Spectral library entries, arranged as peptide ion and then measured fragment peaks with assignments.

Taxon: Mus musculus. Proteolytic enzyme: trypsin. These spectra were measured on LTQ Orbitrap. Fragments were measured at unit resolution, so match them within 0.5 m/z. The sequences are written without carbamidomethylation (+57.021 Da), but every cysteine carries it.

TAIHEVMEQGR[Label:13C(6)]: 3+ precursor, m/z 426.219
mz:145.14 rel:533 annotation:a(2)
mz:173.09 rel:438 annotation:b(2)
mz:238.12 rel:487 annotation:y(2)
mz:303.74 rel:322
mz:312.13 rel:581
mz:313.13 rel:1091
mz:313.87 rel:673 annotation:y(5)++
mz:317.19 rel:760
mz:353.71 rel:822
mz:360.88 rel:360
mz:366.37 rel:1166 annotation:y(3)
mz:377.91 rel:899
mz:383.12 rel:1005
mz:391.14 rel:403
mz:392.09 rel:601
mz:404.54 rel:353
mz:408.44 rel:914
mz:410.68 rel:1083
mz:411.97 rel:307
mz:414.30 rel:321
mz:417.36 rel:1398
mz:420.00 rel:372
mz:432.49 rel:336
mz:456.16 rel:357
mz:477.24 rel:504
mz:480.16 rel:380
mz:495.44 rel:2328 annotation:y(4)
mz:496.51 rel:472
mz:524.93 rel:562
mz:538.41 rel:735
mz:544.19 rel:1027
mz:552.98 rel:10000 annotation:y(9)++
mz:573.86 rel:1534
mz:588.76 rel:1048 annotation:y(10)++
mz:626.44 rel:1370 annotation:y(5)
mz:627.51 rel:538 annotation:y(5) 13C
mz:638.47 rel:454
mz:639.36 rel:345
mz:651.38 rel:1326 annotation:b(6)
mz:652.27 rel:302 annotation:b(6) 13C
How sure: firm